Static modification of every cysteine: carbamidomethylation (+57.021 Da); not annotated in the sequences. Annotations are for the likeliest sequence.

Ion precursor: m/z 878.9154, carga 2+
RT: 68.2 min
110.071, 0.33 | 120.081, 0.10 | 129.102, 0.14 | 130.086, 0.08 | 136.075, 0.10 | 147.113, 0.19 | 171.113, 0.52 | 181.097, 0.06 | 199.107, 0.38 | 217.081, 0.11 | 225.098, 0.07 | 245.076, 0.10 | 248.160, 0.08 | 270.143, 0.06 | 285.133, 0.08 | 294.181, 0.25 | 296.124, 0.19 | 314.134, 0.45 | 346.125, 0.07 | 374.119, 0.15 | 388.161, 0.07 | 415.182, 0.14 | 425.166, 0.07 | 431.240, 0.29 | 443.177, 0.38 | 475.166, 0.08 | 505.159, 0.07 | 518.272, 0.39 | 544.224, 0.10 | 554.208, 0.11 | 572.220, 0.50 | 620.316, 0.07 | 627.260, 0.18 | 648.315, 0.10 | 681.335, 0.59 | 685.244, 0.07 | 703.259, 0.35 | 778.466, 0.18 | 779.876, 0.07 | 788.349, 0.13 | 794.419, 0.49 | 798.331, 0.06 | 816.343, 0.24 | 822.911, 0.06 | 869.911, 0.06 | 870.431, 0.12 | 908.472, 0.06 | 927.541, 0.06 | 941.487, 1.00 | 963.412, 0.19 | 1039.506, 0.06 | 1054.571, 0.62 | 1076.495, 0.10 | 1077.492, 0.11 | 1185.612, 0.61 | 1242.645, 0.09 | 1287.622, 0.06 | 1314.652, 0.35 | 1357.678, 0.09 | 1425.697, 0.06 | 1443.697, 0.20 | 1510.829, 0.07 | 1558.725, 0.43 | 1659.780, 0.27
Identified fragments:
147.113	y1 +K
294.181	y2 +F
431.240	y3 +H
518.272	y4 +S
681.335	y5 +Y
794.419	y6 +I
941.487	y7 +F
1054.571	y8 +L
1185.612	y9 +M
1314.652	y10 +E
1443.697	y11 +E
1558.725	y12 +D
1659.780	y13 +T
199.107	b2 +PT
314.134	b3 +D
443.177	b4 +E
572.220	b5 +E
703.259	b6 +M
816.343	b7 +L
963.412	b8 +F
1076.495	b9 +I
129.102	y1-H2O
130.086	y1-NH3
1425.697	y11-H2O
181.097	b2-H2O
296.124	b3-H2O
425.166	b4-H2O
554.208	b5-H2O
685.244	b6-H2O
798.331	b7-H2O
171.113	a2
415.182	a4
544.224	a5
788.349	a7
869.911	prec-H2O++
217.081	internal TD
225.098	internal SH
245.076	internal DE
285.133	internal HF
346.125	internal TDE
374.119	internal DEE
388.161	internal YSH
475.166	internal TDEE
505.159	internal DEEM
110.071	immonium H
120.081	immonium F
136.075	immonium Y
1077.492	b9 isotope
Possible peptides:
* PTDEEMLFIYSHFK	very strong
Elemental formula: C82H117N17O24S
Monoisotopic mass: 1755.8178 Da
Mass error: -0.9 ppm
Share of listed intensity explained: 89%
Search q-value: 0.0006
Protein match: Acyl-CoA-binding protein (Dbi, P31786)
Species: Mus musculus
Precursor neutral mass: 1755.816 Da
Specificity: one end was not made by the enzyme

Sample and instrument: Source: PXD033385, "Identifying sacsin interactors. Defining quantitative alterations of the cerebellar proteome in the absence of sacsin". Species in the dataset: Homo sapiens and Mus musculus. Cleavage enzyme: trypsin. Which fragmentation method? HCD.